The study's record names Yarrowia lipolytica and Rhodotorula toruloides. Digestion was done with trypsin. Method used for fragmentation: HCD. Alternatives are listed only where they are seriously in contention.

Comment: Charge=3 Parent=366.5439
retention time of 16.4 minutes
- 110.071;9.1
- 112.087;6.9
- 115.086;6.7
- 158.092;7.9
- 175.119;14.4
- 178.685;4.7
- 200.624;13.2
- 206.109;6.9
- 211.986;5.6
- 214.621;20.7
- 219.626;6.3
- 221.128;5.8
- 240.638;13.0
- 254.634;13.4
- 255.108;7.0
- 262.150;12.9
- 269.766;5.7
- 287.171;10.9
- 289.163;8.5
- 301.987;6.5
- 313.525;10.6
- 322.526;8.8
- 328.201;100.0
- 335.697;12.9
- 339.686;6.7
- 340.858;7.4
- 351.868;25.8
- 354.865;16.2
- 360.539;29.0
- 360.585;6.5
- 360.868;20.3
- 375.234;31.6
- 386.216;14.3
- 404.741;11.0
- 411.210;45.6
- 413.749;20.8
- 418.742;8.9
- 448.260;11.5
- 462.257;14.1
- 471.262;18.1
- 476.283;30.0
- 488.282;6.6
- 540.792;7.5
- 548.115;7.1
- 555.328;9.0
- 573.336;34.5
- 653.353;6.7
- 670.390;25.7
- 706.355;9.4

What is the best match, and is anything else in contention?
- DRRPPTLSR [high]

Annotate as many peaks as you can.
y8^3 at 328.201, b3-NH3 at 411.210, y5 at 573.336, y3 at 375.234, y4 at 476.283, p-H2O^3 at 360.539, y6 at 670.390, y7^2 at 413.749, b3^2 at 214.621, p-NH3^3 at 360.868, y1 at 175.119, b8^2 at 462.257, b4-NH3^2 at 254.634, y2 at 262.150, y6^2 at 335.697, y7-H2O^2 at 404.741, y5^2 at 287.171, y5-H2O at 555.328, b7^2 at 418.742, y1-NH3 at 158.092, b2-NH3 at 255.108, imm. R-NH3 at 112.087, b3-NH3^2 at 206.109